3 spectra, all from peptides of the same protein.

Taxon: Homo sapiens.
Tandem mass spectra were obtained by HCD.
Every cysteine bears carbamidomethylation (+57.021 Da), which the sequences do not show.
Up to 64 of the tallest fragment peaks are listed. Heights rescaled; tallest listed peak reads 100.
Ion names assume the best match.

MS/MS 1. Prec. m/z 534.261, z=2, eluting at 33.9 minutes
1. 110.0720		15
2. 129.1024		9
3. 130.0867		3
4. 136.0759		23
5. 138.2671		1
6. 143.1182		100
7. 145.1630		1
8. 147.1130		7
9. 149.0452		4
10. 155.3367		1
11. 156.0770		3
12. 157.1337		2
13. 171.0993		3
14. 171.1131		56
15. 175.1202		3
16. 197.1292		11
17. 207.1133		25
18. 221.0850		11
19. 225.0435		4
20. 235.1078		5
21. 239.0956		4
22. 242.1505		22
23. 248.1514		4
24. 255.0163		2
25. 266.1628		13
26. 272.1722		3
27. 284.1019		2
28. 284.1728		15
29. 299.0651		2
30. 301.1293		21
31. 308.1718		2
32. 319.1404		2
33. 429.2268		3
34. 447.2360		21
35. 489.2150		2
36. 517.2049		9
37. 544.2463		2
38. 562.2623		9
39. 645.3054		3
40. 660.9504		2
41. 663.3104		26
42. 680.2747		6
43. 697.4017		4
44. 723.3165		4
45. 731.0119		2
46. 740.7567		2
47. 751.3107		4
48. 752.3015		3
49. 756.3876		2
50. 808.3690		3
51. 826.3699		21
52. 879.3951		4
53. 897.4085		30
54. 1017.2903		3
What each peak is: 147.1130 -> y1 +K, 284.1728 -> y2 +H, 447.2360 -> y3 +Y, 562.2623 -> y4 +D, 663.3104 -> y5 +T, 826.3699 -> y6 +Y, 897.4085 -> y7 +A, 171.1131 -> b2 +GL, 242.1505 -> b3 +A, 129.1024 -> y1-H2O, 130.0867 -> y1-NH3, 266.1628 -> y2-H2O, 429.2268 -> y3-H2O, 544.2463 -> y4-H2O, 645.3054 -> y5-H2O, 808.3690 -> y6-H2O, 879.3951 -> y7-H2O, 143.1182 -> a2, 207.1133 -> int. AY-CO, 235.1078 -> int. AY, 301.1293 -> int. YH, 517.2049 -> int. TDYH, 110.0720 -> Imm-H, 136.0759 -> Imm-Y
Proposed sequence: GLAYTDYHK
Posterior probability: 0.99
Also possible: -

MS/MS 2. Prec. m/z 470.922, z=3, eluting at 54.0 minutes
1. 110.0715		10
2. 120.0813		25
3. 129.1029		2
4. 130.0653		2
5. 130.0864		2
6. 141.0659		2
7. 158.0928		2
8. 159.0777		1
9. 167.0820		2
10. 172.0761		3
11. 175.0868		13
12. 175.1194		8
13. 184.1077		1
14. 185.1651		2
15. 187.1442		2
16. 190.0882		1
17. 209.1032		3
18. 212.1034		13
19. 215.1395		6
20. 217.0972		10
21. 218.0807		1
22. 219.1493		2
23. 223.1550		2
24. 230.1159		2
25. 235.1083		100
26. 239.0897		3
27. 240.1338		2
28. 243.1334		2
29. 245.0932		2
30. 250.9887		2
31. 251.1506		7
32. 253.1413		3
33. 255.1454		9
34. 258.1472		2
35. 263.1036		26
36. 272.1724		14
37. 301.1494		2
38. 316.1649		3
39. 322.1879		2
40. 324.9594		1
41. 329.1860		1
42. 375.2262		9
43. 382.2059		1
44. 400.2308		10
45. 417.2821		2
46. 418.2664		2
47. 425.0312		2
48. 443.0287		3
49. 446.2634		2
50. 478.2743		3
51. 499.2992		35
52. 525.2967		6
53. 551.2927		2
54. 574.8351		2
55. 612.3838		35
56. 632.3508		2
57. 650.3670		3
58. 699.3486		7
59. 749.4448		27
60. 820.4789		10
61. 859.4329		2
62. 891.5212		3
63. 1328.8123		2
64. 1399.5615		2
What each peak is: 175.1194 -> y1 +R, 272.1724 -> y2 +P, 400.2308 -> y3 +Q, 499.2992 -> y4 +V, 612.3838 -> y5 +L, 749.4448 -> y6 +H, 375.2262 -> y6++, 820.4789 -> y7 +A, 891.5212 -> y8 +A, 446.2634 -> y8++, 525.2967 -> y10++ +GT, 574.8351 -> y11++ +V, 263.1036 -> b2 +DF, 158.0928 -> y1-NH3, 255.1454 -> y2-NH3, 245.0932 -> b2-H2O, 235.1083 -> a2, 141.0659 -> int. GT-H2O, 159.0777 -> int. GT, 209.1032 -> int. AH, 212.1034 -> int. GTA-H2O, 223.1550 -> int. HL-CO, 230.1159 -> int. GTA, 240.1338 -> int. VGT-H2O, 251.1506 -> int. HL, 258.1472 -> int. VGT, 301.1494 -> int. GTAA, 322.1879 -> int. AHL, 110.0715 -> Imm-H, 120.0813 -> Imm-F
Proposed sequence: DFVGTAAHLVQPR
Posterior probability: 0.99
Also possible: -

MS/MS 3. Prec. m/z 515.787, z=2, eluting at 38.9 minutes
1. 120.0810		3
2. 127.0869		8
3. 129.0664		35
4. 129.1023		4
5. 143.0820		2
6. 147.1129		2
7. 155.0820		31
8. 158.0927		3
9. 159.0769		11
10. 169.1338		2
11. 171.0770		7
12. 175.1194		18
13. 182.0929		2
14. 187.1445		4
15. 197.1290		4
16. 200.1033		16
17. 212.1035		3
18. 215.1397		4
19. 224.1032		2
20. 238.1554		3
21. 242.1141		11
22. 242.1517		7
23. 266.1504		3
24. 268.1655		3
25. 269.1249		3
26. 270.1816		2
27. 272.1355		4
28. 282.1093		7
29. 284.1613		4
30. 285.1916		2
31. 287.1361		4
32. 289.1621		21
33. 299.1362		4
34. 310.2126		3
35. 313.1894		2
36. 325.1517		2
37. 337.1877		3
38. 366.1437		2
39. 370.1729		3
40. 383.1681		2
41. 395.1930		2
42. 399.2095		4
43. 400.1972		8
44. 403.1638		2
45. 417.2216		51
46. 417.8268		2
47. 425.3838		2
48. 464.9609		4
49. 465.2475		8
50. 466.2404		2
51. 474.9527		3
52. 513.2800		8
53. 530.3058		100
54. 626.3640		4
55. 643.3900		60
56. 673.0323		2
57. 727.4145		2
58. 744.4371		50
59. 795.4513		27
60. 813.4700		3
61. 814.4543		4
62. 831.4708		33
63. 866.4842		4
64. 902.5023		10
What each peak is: 175.1194 -> y1 +R, 289.1621 -> y2 +N, 417.2216 -> y3 +Q, 530.3058 -> y4 +L, 643.3900 -> y5 +L, 744.4371 -> y6 +T, 831.4708 -> y7 +S, 902.5023 -> y8 +A, 129.0664 -> b2 +GA, 200.1033 -> b3 +A, 287.1361 -> b4 +S, 158.0927 -> y1-NH3, 272.1355 -> y2-NH3, 399.2095 -> y3-H2O, 400.1972 -> y3-NH3, 513.2800 -> y4-NH3, 626.3640 -> y5-NH3, 727.4145 -> y6-NH3, 182.0929 -> b3-H2O, 269.1249 -> b4-H2O, 370.1729 -> b5-H2O, 143.0820 -> int. AA, 159.0769 -> int. AS, 187.1445 -> int. TL-CO, 197.1290 -> int. TL-H2O, 215.1397 -> int. TL, 242.1517 -> int. LQ
Proposed sequence: GAASTLLQNR
Posterior probability: 0.99
Also possible: -

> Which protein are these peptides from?
2-hydroxyacyl-CoA lyase 2 (ILVBL, A1L0T0).

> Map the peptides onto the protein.
GAASTLLQNR (148-157), DFVGTAAHLVQPR (470-482), GLAYTDYHK (569-577).

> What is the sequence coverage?
32 of 632 residues (5%).